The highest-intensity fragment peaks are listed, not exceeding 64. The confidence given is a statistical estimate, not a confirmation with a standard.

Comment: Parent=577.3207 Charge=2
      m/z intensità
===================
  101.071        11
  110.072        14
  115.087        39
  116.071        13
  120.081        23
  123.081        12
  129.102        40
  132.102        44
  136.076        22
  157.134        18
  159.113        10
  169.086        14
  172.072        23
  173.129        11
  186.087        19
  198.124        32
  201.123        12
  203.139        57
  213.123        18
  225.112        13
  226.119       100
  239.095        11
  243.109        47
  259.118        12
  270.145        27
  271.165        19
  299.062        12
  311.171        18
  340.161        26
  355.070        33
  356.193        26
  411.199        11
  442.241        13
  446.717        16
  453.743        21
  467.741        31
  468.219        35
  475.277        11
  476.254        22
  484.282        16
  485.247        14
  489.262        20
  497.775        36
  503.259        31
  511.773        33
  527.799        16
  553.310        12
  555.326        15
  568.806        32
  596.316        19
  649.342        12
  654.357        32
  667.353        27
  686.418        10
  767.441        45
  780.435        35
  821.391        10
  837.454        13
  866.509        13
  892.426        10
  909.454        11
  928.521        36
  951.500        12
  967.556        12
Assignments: 101.071: Q immonium; 132.102: y(1); 172.072: internal GN; 186.087: internal NA; 198.124: a(2); 203.139: y(2); 226.119: b(2); 243.109: internal QN; 340.161: b(3); 356.193: y(4)-H2O; 442.241: internal NQKA; 467.741: b(9)-NH3^2+; 468.219: b(4); 476.254: b(9)^2+; 503.259: b(10)-NH3^2+; 511.773: b(10)^2+; 568.806: p-NH3^2+; 596.316: b(5); 649.342: b(6)-H2O; 667.353: b(6); 686.418: y(7); 780.435: b(7); 837.454: b(8); 928.521: y(9); 951.500: b(9)
Match: PQNQKAIGNAL (0.99)
Calculated mass: 1152.6251 Da
Precursor mass error: +1.5 ppm
Explained intensity: 51%
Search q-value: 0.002
Source protein: ATP synthase peripheral stalk subunit d, mitochondrial (Atp5pd, Q9DCX2)
Neutral mass: 1152.627 Da
Order not fixed by the main ion series: P1-Q2

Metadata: The biological source of the sample is Mus musculus. Sample conditions: material: brain; strain: C57BL/KS; genotype: Lepr db/+; health: lean control; time: age 15 weeks. Note that the peptides were measured with no protease digestion. Ions fragmented via HCD.